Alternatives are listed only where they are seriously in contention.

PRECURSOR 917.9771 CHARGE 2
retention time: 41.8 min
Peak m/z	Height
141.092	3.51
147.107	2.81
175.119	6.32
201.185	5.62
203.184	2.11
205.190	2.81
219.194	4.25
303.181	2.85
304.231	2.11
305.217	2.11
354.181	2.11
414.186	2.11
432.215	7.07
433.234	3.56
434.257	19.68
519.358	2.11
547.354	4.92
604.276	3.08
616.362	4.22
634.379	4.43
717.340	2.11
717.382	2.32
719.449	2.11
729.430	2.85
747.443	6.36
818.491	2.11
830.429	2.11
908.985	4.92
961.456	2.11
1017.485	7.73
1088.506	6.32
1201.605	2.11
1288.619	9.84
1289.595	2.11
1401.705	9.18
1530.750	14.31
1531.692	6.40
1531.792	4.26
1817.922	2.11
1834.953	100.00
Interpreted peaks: 175.12 [y1 +R], 303.18 [y3 +GA], 432.22 [y4 +E], 604.28 [y6 +GD], 717.34 [y7 +L], 1088.51 [y11], 1288.62 [y13 +SL], 1401.71 [y14 +L], 434.26 [b1 +[iTRAQ8plex]-E], 634.38 [b3 +LS], 747.44 [b4 +L], 818.49 [b5 +A], 616.36 [b3-H2O], 908.99 [prec-H2O++], 1834.95 [prec], 305.22 [whole tag]
Rank 1: [iTRAQ8plex]-ELSLAGNELGDEGAR (0.99)
Mods: an iTRAQ 8-plex tag on the N-terminus
Calculated mass: 1833.9375 Da
Precursor error: +1.2 ppm
Bonds covered: 10 of 14
Protein match: Ribonuclease inhibitor (RNH1, P13489)
Residues: 288-302
Observed mass: 1833.940 Da

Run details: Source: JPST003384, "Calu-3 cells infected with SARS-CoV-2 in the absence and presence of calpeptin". The sample was sourced from Homo sapiens. Recorded for this sample: strain: Calu-3; material: cells. Digestion: trypsin. Source instrument: TripleTOF 5600.